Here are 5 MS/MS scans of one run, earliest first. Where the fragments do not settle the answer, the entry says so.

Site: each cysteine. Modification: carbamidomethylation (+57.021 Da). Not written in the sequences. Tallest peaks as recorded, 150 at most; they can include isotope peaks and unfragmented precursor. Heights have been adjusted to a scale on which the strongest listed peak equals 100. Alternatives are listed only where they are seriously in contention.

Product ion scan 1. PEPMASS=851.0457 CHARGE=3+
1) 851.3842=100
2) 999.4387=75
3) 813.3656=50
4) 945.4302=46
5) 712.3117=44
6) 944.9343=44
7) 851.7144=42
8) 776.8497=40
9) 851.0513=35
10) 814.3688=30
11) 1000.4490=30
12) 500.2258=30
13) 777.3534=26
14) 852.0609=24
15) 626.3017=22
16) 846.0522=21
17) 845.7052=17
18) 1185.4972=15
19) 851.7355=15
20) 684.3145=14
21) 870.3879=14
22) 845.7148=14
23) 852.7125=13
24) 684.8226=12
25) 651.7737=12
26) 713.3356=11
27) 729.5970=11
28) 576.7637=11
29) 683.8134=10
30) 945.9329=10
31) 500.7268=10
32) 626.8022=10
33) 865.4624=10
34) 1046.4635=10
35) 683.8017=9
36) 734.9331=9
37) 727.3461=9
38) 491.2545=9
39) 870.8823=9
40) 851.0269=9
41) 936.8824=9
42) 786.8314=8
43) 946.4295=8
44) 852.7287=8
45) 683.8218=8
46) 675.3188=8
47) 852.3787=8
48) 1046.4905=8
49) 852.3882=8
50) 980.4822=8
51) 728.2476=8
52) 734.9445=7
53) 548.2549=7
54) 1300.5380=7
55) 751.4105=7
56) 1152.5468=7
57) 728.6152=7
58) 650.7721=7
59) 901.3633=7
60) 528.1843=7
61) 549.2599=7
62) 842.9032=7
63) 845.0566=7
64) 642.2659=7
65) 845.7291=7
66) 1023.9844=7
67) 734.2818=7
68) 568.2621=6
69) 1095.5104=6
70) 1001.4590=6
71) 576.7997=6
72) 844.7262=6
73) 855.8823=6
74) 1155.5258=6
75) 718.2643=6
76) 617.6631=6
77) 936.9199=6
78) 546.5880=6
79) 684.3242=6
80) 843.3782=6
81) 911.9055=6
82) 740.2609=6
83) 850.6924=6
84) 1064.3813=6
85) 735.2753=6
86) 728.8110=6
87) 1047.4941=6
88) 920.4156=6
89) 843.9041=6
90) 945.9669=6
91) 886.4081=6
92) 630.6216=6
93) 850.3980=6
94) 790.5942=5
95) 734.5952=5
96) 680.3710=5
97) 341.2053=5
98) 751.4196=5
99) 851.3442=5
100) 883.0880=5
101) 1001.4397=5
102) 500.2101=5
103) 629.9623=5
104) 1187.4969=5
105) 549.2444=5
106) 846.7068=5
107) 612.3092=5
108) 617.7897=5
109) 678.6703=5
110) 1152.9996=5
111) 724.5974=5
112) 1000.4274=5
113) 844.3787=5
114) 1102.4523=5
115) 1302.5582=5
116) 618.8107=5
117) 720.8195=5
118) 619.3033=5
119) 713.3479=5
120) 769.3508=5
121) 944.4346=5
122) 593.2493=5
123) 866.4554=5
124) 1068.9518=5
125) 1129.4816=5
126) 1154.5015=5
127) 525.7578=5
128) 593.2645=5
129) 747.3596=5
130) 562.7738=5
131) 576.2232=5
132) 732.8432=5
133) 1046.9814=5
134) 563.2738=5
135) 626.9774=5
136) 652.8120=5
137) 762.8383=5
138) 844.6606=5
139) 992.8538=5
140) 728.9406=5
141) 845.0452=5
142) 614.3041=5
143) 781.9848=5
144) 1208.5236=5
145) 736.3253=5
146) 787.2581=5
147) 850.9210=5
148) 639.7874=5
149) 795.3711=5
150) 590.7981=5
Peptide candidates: no reliable match
Neutral mass: 2550.115 Da

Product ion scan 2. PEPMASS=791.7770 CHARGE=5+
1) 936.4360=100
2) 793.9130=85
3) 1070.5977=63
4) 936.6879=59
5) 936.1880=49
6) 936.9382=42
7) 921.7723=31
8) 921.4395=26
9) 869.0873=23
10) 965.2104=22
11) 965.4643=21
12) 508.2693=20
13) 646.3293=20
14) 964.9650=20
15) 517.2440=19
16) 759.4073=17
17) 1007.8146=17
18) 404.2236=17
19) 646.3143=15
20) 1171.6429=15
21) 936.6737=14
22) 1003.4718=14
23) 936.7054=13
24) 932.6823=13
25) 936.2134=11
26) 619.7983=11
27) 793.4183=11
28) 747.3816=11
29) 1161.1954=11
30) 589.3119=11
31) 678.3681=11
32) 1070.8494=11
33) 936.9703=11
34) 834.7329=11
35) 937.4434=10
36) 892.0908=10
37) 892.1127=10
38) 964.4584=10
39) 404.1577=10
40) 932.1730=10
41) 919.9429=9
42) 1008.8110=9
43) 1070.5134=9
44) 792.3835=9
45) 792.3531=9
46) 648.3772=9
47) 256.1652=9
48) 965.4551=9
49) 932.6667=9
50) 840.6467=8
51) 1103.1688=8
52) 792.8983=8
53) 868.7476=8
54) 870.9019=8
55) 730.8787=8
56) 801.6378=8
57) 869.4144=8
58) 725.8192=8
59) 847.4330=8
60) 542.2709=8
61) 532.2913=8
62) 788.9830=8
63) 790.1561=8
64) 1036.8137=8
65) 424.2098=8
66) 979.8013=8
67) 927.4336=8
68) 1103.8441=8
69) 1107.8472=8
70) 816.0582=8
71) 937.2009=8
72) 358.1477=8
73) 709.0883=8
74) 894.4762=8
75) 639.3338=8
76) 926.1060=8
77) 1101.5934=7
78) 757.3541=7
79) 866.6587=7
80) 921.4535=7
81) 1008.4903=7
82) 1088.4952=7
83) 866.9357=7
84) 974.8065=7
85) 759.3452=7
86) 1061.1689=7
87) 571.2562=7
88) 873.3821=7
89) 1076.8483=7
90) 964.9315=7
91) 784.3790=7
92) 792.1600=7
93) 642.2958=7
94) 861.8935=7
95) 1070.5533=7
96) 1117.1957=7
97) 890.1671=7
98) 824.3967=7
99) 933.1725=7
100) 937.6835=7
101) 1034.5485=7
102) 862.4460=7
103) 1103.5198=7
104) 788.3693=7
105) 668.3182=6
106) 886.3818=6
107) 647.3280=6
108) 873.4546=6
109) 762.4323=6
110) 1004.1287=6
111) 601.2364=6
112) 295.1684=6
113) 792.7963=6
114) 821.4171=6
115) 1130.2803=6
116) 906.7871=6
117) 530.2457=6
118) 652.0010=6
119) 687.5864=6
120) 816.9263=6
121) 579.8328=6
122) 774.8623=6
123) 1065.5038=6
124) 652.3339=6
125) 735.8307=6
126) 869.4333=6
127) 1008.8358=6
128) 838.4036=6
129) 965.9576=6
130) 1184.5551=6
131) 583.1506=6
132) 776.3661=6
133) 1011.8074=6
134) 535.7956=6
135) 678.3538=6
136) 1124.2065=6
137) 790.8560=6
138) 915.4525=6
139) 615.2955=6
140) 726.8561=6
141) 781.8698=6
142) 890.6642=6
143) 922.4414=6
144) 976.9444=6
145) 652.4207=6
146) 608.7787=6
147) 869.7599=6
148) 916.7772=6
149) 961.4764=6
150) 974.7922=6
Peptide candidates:
1. VLGQLHGGPSSCSATGTNRSDQYGRVFTSWTGGGAAASR selected as M+1: 0.45
2. VLGQLHGGPSSCSATGTNRSDQ[Deamidated]YGRVFTSWTGGGAAASR: 0.20
3. VLGQLHGGPSSCSATGTN[Deamidated]RSDQYGRVFTSWTGGGAAASR: 0.20
4. other: 0.15
Neutral mass: 3953.849 Da (M+1 peak)
Marked peaks for the leading candidate:
y4: 404.2236
b11-H2O++: 508.2693
y6: 532.2913
y7: 589.3119
y8: 646.3293
y8 isotope: 647.3280
b6: 648.3772
b15++: 726.8561
y9: 747.3816
b8: 762.4323
y24+++: 834.7329
y26+++: 892.0908
y10-H2O: 915.4525
y29+++: 1003.4718
b29+++: 1007.8146
b31+++: 1103.5198

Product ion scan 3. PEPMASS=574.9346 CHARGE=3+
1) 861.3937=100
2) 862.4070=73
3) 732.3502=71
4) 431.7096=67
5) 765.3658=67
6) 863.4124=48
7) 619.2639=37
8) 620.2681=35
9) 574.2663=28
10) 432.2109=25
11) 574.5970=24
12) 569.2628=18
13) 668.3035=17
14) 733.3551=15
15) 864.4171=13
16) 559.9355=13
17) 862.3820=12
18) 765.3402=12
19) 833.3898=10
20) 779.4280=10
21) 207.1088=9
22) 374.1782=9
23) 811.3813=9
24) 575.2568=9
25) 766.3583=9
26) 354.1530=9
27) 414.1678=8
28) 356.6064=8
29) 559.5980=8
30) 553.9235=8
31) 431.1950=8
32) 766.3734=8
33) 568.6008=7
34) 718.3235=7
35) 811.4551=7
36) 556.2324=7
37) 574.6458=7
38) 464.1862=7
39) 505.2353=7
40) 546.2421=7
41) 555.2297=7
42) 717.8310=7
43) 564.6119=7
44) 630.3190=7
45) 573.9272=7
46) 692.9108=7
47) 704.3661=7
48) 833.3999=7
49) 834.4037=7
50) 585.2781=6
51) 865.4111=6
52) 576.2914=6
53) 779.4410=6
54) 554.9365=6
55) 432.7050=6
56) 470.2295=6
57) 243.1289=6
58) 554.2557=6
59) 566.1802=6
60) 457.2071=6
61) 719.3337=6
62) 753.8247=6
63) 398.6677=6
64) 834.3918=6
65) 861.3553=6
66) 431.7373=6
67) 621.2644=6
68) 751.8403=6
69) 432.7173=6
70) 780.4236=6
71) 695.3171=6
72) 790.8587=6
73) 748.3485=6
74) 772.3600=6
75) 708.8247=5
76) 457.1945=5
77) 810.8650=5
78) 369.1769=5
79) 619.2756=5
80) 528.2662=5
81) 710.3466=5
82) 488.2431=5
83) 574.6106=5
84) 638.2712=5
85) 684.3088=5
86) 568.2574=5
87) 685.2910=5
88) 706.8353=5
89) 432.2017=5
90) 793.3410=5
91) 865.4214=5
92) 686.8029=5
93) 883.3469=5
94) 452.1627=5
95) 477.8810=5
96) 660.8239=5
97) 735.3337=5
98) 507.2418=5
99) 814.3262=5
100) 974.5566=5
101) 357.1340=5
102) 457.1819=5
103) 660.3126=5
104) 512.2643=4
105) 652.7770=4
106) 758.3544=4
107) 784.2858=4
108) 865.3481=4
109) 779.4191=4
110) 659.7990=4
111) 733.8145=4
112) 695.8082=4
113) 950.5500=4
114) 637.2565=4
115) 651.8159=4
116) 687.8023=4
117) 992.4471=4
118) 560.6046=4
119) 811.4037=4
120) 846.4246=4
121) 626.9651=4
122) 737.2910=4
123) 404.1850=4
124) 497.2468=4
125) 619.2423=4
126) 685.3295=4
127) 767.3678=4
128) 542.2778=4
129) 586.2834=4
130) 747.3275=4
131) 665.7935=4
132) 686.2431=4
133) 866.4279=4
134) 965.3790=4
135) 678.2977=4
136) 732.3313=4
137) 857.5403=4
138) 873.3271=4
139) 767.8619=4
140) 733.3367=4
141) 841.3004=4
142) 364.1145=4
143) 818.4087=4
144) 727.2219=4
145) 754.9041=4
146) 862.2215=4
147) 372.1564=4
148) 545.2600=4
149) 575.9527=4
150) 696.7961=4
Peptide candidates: no confident match
Neutral mass: 1721.782 Da

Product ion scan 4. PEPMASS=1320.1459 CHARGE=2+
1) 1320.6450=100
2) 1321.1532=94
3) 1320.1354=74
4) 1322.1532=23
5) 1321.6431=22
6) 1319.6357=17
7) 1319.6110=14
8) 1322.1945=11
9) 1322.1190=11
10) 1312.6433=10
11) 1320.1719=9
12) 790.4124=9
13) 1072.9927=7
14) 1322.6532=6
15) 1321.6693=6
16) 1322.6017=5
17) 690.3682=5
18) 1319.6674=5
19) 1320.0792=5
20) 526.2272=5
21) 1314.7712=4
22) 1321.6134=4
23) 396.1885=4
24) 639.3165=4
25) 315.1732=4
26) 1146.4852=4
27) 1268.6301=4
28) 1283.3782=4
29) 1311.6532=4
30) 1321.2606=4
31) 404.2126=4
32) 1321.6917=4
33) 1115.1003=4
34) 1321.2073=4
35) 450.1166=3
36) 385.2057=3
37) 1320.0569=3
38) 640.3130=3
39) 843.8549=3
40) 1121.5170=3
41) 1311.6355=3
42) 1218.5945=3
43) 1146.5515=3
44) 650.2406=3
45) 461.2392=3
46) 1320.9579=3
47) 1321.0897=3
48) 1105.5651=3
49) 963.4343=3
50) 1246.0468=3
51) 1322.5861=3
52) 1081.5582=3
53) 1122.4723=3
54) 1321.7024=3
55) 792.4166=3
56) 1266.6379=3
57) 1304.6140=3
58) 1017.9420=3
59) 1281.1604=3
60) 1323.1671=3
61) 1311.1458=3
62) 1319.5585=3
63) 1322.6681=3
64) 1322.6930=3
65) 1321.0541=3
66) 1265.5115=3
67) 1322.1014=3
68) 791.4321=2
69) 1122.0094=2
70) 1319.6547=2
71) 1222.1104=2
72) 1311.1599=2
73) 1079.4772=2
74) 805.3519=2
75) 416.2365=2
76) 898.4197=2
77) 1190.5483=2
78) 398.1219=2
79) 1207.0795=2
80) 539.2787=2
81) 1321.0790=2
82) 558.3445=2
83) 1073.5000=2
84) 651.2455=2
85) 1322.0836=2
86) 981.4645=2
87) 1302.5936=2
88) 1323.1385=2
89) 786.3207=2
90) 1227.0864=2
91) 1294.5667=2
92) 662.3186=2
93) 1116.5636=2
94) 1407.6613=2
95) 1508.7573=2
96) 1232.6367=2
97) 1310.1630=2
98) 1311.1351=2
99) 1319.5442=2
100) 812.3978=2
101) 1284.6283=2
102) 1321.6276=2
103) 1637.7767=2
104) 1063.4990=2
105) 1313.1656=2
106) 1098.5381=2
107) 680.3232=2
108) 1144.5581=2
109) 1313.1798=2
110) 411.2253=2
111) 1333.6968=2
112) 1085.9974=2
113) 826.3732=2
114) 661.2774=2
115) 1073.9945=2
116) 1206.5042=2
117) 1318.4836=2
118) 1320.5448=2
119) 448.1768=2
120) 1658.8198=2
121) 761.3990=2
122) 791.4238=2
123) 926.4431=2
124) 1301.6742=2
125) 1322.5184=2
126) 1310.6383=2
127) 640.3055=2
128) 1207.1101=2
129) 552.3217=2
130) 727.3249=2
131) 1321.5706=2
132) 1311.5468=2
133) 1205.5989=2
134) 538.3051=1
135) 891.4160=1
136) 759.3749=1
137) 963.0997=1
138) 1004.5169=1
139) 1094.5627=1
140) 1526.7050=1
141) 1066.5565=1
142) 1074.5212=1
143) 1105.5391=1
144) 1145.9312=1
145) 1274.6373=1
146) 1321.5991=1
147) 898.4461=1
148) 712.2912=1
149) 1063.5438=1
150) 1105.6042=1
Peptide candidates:
1. NNPEAIGEVGLDYYAEITPNYAPK selected as M+1: 0.35
2. other: 0.65
Neutral mass: 2638.277 Da (M+1 peak)
Marked peaks:
y4-NH3: 461.2392
b5: 526.2272
b6: 639.3165
y7: 790.4124
y16-H2O++: 898.4461
b10: 981.4645
a11: 1066.5565
b11: 1094.5627
y22++: 1205.5989
y11: 1266.6379
prec-H2O++: 1310.6383
prec-H2O++ isotope: 1311.1351
prec-H2O++ isotope: 1311.1458
prec++: 1319.6357
y13-H2O: 1526.7050

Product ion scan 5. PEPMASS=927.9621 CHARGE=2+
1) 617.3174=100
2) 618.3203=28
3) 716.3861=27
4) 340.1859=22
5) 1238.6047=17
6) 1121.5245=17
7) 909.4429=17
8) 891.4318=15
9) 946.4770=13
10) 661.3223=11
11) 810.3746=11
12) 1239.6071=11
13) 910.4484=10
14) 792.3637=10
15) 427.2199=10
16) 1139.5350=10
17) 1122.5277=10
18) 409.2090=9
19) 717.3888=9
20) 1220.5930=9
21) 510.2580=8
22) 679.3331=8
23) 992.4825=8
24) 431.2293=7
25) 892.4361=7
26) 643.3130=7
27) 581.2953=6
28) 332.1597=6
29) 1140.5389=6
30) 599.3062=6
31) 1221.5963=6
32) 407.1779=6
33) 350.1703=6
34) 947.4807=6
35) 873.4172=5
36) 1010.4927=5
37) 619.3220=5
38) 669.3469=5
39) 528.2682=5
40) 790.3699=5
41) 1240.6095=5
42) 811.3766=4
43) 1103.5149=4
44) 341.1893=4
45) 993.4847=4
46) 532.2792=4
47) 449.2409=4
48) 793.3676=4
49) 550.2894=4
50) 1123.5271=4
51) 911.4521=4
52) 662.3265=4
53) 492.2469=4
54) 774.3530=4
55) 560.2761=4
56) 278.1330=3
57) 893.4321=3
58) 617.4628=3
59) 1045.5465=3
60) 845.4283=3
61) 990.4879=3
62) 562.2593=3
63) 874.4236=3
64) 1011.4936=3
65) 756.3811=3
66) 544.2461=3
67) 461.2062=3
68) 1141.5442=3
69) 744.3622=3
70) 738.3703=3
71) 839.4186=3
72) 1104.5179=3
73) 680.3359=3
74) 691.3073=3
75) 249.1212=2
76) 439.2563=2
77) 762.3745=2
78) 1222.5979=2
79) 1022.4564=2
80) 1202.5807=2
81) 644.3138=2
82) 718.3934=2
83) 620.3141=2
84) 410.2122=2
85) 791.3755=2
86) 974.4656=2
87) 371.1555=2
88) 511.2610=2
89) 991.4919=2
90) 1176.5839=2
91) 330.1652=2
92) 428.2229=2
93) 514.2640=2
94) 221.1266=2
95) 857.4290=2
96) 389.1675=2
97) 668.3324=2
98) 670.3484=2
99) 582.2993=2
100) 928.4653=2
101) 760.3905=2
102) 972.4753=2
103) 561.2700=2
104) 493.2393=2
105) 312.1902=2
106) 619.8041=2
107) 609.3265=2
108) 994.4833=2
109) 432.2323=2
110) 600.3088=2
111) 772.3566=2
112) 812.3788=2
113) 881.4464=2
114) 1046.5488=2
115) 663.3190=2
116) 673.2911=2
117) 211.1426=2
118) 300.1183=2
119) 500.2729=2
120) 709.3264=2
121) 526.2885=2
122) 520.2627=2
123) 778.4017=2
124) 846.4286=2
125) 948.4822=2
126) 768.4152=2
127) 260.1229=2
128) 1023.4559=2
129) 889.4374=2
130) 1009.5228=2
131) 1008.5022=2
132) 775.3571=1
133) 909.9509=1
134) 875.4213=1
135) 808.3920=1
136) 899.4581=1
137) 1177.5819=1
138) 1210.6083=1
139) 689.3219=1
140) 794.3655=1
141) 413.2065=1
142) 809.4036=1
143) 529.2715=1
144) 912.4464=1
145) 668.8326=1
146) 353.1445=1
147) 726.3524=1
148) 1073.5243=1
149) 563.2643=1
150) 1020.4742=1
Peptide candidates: no confident match
Neutral mass: 1853.910 Da

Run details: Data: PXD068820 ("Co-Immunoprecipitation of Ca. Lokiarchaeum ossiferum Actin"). The sample is from Candidatus Lokiarchaeum ossiferum. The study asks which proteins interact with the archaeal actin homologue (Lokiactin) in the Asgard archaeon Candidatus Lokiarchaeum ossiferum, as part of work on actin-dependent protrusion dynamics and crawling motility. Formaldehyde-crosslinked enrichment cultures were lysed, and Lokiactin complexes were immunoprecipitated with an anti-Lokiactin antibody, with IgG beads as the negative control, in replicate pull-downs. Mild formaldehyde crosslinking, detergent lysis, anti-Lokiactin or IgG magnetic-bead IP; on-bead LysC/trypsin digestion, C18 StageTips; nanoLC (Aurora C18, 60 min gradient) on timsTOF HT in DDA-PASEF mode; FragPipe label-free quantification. Cleaved with trypsin. Instrument: timsTOF HT.